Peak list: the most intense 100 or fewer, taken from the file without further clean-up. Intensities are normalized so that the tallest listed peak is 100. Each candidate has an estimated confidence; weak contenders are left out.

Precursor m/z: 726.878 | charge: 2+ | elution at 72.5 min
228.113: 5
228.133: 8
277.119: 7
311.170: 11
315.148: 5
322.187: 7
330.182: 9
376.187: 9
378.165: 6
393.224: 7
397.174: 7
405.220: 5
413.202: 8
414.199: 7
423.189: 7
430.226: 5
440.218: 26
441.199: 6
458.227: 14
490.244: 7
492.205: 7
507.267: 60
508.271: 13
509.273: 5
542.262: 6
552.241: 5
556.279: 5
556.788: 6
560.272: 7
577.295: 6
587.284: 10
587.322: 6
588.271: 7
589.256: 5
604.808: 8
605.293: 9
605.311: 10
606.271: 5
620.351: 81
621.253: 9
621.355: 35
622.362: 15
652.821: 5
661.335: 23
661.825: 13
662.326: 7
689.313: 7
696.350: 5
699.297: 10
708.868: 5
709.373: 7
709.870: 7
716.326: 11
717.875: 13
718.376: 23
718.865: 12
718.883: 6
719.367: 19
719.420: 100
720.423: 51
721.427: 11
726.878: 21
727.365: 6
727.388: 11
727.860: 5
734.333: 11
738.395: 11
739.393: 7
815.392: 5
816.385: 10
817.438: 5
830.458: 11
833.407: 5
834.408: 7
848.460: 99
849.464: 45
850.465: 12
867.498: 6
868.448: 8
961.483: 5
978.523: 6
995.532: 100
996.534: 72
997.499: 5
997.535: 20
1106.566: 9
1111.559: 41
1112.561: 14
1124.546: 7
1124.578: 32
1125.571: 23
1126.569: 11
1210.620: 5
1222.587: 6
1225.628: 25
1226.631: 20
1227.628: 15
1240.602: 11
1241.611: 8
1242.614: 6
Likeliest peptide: LNTEFEVINAFR (99%)
Modified residues: none | Monoisotopic mass: 1451.7409 Da | Bond coverage: 9 of 11 | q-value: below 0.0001 | Precursor neutral mass: 1451.741 Da
Peaks accounted for: b2 at 228.133; internal-EF at 277.119; b3-H2O at 311.170; y2 at 322.187; internal-FEV at 376.187; internal-TEF at 378.165; y3 at 393.224; b4-H2O at 440.218; b4-NH3 at 441.199; b4 at 458.227; y4-NH3 at 490.244; internal-NTEF at 492.205; y4 at 507.267; y4 M+1 at 508.271; y4 M+2 at 509.273; a5 at 577.295; b5-H2O at 587.284; b5-NH3 at 588.271; y10-NH3++ at 604.808; b5 at 605.293; y10-NH3++ M+1 at 605.311; y5 at 620.351; y5 M+1 at 621.355; y5 M+2 at 622.362; y11-H2O++ at 661.335; y11-NH3++ at 661.825; y11-NH3++ M+1 at 662.326; b6-H2O at 716.326; prec-H2O++ at 717.875; y6 at 719.420; y6 M+1 at 720.423; y6 M+2 at 721.427; prec++ at 726.878; b6 at 734.333; b7-H2O at 815.392; b7-NH3 at 816.385; y7-H2O at 830.458; b7 at 833.407; y7 at 848.460; y7 M+1 at 849.464; y7 M+2 at 850.465; y8 at 995.532; y8 M+1 at 996.534; y8 M+2 at 997.535; y9-H2O at 1106.566; y9 at 1124.578; y9 M+1 at 1125.571; y9 M+2 at 1126.569; y10 at 1225.628; y10 M+1 at 1226.631; y10 M+2 at 1227.628

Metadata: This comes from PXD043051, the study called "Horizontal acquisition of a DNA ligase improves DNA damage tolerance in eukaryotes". The sample was prepared from Adineta vaga. Proteolytic enzyme: trypsin. Analysis was carried out on timsTOF Pro.